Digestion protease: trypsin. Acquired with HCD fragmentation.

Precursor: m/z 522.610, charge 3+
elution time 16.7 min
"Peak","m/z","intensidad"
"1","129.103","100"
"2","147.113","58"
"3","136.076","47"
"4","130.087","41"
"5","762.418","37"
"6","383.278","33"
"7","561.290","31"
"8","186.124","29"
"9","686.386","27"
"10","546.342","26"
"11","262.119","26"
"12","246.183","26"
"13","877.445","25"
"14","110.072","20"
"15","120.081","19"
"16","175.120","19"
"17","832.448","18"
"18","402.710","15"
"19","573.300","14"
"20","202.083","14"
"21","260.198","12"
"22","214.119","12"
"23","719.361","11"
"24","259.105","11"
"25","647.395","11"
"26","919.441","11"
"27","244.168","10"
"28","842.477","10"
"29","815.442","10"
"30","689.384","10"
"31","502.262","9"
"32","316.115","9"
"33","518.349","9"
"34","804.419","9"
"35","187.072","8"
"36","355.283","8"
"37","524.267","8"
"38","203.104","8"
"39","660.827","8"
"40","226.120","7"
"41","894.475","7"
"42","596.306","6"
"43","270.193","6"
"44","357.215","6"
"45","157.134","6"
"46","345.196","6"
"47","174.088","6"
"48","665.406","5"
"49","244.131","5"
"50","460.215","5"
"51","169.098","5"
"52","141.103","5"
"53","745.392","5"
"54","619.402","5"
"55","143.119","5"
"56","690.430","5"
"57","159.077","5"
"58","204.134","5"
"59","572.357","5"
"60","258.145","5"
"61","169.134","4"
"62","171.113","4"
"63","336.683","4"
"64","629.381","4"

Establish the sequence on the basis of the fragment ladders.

The precursor at m/z 522.610, charge 3+, has a neutral mass of 1564.808 Da.

The y-ion series, read from the C-terminus, with a start of 19.018 (water plus a proton):
y1 147.113: +128.095 = K
y2 246.183: +99.070 = V
y 561.290: +315.107 = a gap, perhaps E + W
y 689.384: +128.094 = K
y 804.419: +115.035 = D
y 919.441: +115.022 = maybe D
Subtract the last y ion from the whole peptide (MH+): 646.37 = an unresolved gap

b series, read from the N-terminus, beginning at a proton (1.007):
b2 270.193: +269.186 = a gap, perhaps L/I + R
b3 383.278: +113.085 = L/I
b4 546.342: +163.064 = Y
b5 647.395: +101.053 = T
b6 762.418: +115.023 = maybe D
b7 877.445: +115.027 = D

What the steps support is [269.186 Da]LYT[115.023 Da]DK[315.107 Da]VK; they leave the rest open. Leu and Ile weigh the same, so both are written L.

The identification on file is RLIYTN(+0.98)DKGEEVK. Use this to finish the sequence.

269.186: RL, 269.185 by calculation
115.023: N(+0.98), 115.027 by calculation
315.107: GEE, 315.107 by calculation
Peptide mass: 1564.810 Da (calculated).

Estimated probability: 99%
Identified fragments: y1-H2O 129.103 | y1-NH3 130.087 | Imm-Y 136.076 | y1 147.113 | internal GE-CO 159.077 | internal KG 186.124 | internal GE 187.072 | internal DK 244.131 | y2 246.183 | b2 270.193 | internal GEE 316.115 | y6-NH3^2 336.683 | y6^2 345.196 | a3 355.283 | y3-H2O 357.215 | b3 383.278 | y7^2 402.710 | a4 518.349 | b4 546.342 | y5 561.290 | b10^2 596.306 | b5-H2O 629.381 | b5 647.395 | b11^2 660.827 | y6 689.384 | b6-NH3 745.392 | b6 762.418 | y7 804.419 | b7 877.445 | y8 919.441